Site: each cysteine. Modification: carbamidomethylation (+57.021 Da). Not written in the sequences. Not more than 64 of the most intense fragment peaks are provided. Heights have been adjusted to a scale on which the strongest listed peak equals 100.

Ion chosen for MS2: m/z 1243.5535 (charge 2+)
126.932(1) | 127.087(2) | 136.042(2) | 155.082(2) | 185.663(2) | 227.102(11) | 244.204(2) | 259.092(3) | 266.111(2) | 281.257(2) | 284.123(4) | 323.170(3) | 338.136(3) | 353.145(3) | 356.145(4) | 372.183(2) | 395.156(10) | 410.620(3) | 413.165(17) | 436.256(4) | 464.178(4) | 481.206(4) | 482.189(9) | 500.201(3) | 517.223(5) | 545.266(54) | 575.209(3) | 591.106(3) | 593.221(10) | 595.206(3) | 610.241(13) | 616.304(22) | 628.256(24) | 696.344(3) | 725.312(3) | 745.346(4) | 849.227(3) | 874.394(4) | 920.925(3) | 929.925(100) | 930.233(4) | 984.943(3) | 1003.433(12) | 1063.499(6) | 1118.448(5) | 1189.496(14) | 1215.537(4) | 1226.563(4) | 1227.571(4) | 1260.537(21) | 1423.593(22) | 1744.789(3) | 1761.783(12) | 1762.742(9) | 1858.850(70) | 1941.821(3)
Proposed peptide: GPEESQPPQLYAADEEEAPGTRD - 0.99
PTMs: none; Monoisotopic mass: 2485.0881 Da; Backbone bonds with an ion: 15 of 22; Protein match: Exosome complex component MTR3 (EXOSC6, Q5RKV6); Neutral mass: 2485.092 Da
Peaks accounted for: 127.087 [a2]; 155.082 [b2]; 227.102 [internal PE]; 259.092 [internal EE]; 266.111 [b3-H2O]; 284.123 [b3]; 323.170 [internal QPP]; 338.136 [internal PEE-H2O]; 356.145 [internal PEE]; 395.156 [b4-H2O]; 413.165 [b4]; 436.256 [internal PPQL]; 482.189 [b5-H2O]; 500.201 [b5]; 545.266 [y5]; 610.241 [b6-H2O]; 616.304 [y6]; 628.256 [b6]; 725.312 [b7]; 745.346 [y7]; 874.394 [y8]; 920.925 [y17-H2O^2]; 929.925 [y17^2]; 984.943 [y18-H2O^2]; 1003.433 [y9]; 1063.499 [b10]; 1118.448 [y10]; 1189.496 [y11]; 1226.563 [b11]; 1227.571 [b11 M+1]; 1260.537 [y12]; 1423.593 [y13]; 1744.789 [y16-NH3]; 1761.783 [y16]; 1858.850 [y17]; 1941.821 [b18]

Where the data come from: This one is from Homo sapiens. Fragmentation | HCD.